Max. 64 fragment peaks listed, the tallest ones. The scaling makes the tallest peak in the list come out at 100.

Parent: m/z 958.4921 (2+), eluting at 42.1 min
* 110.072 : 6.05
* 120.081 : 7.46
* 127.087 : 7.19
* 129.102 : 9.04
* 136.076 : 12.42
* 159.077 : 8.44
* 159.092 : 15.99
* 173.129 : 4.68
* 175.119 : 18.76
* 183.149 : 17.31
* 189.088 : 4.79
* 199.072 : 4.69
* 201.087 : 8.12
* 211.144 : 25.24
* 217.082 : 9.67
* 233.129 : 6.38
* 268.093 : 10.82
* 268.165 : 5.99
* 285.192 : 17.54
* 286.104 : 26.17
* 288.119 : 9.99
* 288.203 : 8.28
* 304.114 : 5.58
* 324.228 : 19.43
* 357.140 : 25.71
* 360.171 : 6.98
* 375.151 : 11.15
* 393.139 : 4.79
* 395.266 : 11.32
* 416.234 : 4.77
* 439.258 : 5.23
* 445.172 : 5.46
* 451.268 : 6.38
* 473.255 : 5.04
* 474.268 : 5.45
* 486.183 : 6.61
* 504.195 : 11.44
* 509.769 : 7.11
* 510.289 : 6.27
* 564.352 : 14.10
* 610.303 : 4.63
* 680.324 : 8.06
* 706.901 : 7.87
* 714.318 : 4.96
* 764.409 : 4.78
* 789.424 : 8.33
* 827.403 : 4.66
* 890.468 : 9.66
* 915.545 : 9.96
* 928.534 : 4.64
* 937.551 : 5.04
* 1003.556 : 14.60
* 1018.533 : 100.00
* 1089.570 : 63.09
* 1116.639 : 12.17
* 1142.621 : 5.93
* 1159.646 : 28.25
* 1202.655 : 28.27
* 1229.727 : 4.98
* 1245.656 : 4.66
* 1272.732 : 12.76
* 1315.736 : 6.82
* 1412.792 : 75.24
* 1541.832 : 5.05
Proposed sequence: DTSAEPLLAPNQDIYLR, almost certain
Molecular formula: C84H134N22O29 | Calculated monoisotopic mass: 1914.9687 Da | Bonds covered: 12 of 16 | Precursor neutral mass: 1914.970 Da
Labelled peaks:
m/z 175.119: y1
m/z 288.203: y2
m/z 451.268: y3
m/z 564.352: y4
m/z 1018.533: y8
m/z 509.769: y8^2
m/z 1089.570: y9
m/z 1202.655: y10
m/z 1315.736: y11
m/z 1412.792: y12
m/z 706.901: y12^2
m/z 1541.832: y13
m/z 217.082: b2
m/z 304.114: b3
m/z 375.151: b4
m/z 504.195: b5
m/z 789.424: y6-H2O
m/z 199.072: b2-H2O
m/z 286.104: b3-H2O
m/z 357.140: b4-H2O
m/z 486.183: b5-H2O
m/z 189.088: a2
m/z 159.077: int SA
m/z 183.149: int PL-CO
m/z 201.087: int AE
m/z 211.144: int PL
m/z 288.119: int SAE
m/z 324.228: int PLL
m/z 395.266: int PLLA
m/z 136.076: imm. Y

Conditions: The sample was digested using trypsin. The instrument used was Q Exactive.